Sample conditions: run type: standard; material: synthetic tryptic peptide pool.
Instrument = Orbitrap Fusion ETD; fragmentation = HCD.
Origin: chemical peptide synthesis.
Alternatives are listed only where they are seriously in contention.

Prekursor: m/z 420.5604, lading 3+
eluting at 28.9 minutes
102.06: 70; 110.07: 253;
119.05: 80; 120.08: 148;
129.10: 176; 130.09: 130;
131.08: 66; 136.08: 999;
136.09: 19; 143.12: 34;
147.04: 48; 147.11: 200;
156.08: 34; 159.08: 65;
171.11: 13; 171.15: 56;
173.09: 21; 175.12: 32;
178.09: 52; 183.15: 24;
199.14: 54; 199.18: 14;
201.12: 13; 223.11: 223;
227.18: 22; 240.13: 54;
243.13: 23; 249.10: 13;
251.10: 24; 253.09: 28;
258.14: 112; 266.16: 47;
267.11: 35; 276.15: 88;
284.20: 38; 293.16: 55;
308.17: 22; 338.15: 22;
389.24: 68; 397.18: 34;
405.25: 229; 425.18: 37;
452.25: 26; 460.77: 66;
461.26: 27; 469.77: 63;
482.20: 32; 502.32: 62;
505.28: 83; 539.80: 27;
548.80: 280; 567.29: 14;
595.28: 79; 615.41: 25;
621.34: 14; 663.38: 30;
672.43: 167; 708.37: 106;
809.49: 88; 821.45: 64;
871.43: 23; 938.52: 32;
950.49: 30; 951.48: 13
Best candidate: YSAEHGLLLEK 99%
Modified residues: none | Elemental formula: C57H90N14O18 | Monoisotopic mass: 1258.6558 Da | Share of listed intensity explained: 76% | Cleavages seen: 10 of 10 | Observed mass: 1258.659 Da
Marked peaks: 136.08 immonium Y, 548.80 y10++, 110.07 immonium H, 405.25 y7++, 223.11 a2, 147.11 y1, 129.10 y1-H2O, 672.43 y6, 130.09 y1-NH3, 258.14 y2-H2O, 276.15 y2, 809.49 y7, 505.28 y9++, 102.06 immonium E, 389.24 y3, 131.08 internal SA-CO, 460.77 y8-H2O++, 159.08 internal SA, 469.77 y8++, 502.32 y4, 284.20 internal GLL, 425.18 internal SAEH, 267.11 internal EH, 143.12 internal GL-CO, 938.52 y8, 539.80 y10-H2O++, 461.26 y8-NH3++, 615.41 y5, 251.10 b2, 243.13 internal LE, 871.43 b8, 308.17 internal HGL, 227.18 internal LL, 338.15 internal AEH, 199.18 internal LL-CO, 249.10 internal EH-H2O, 171.11 internal GL